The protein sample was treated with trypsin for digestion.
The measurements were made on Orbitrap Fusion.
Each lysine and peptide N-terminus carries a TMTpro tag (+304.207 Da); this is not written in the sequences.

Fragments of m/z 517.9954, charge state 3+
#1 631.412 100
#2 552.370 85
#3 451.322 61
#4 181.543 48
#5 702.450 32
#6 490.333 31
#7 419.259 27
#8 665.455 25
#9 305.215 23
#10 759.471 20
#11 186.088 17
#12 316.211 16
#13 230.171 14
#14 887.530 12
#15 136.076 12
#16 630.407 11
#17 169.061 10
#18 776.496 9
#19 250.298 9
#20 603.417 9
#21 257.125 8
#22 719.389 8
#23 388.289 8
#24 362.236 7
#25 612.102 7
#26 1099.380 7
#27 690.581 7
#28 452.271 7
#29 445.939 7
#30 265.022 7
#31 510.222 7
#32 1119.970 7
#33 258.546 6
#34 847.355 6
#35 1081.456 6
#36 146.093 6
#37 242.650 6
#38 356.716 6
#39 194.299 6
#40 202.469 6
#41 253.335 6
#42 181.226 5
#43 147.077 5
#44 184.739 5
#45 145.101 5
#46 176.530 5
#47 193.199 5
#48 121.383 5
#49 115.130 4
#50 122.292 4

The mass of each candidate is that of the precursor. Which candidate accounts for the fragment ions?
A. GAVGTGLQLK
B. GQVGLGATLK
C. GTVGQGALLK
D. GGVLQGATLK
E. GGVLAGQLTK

The peptide is GGVLAGQLTK (E). Matched b and y fragment ions: 2 for A, 5 for B, 2 for C, 7 for D and 9 for E.

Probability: 99%
Matched peaks:
int. GQ 186.088
int. AGQ 257.125
tag ion 305.215
b1 362.236
b2 419.259
y1 451.322
a3 490.333
y2 552.370
a4 603.417
b4 631.412
y3 665.455
b5 702.450
b6 759.471
p(2+) 776.496
b7 887.530